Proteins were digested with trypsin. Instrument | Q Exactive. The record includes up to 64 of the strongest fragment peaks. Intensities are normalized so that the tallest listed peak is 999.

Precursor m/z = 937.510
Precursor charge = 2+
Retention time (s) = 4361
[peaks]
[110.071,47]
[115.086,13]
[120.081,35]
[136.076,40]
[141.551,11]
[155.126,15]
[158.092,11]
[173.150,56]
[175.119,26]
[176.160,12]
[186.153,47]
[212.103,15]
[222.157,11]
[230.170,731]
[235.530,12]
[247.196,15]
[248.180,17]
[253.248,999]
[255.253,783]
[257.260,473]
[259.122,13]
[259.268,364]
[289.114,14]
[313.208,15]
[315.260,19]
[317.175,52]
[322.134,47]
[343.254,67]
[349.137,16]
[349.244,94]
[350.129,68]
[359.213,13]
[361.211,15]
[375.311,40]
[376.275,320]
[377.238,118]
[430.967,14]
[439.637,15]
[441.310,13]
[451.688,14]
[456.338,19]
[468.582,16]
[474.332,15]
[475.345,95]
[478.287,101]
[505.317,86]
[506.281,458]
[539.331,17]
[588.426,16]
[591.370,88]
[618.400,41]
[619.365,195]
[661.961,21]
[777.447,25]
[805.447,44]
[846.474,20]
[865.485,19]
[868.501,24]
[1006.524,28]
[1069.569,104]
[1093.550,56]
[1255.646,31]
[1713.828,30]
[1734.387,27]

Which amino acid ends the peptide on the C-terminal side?
Lysine [K].

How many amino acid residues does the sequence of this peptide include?
Its length is 11 residues.

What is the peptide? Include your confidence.
(tmt)-FEIWSNSYLEK(tmt)
Conf.: 99%
Other contenders: none

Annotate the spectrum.
376.28 -> y1, 505.32 -> y2, 618.40 -> y3, 868.50 -> y5, 1069.57 -> y7, 1255.65 -> y8, 377.24 -> b1, 506.28 -> b2, 619.37 -> b3, 805.45 -> b4, 1006.52 -> b6, 1093.55 -> b7, 349.24 -> a1, 478.29 -> a2, 591.37 -> a3, 777.45 -> a4, 289.11 -> internal SNS, 120.08 -> imm F, 136.08 -> imm Y, 230.17 -> whole tag

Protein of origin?
acylaminoacyl-peptidase (KIW84_063256, A0A9D5A9E3, Pisum sativum), residues 179 to 189.

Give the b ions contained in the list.
b1, b2, b3, b4, b6 and b7.

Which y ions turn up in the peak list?
y1, y2, y3, y5, y7 and y8.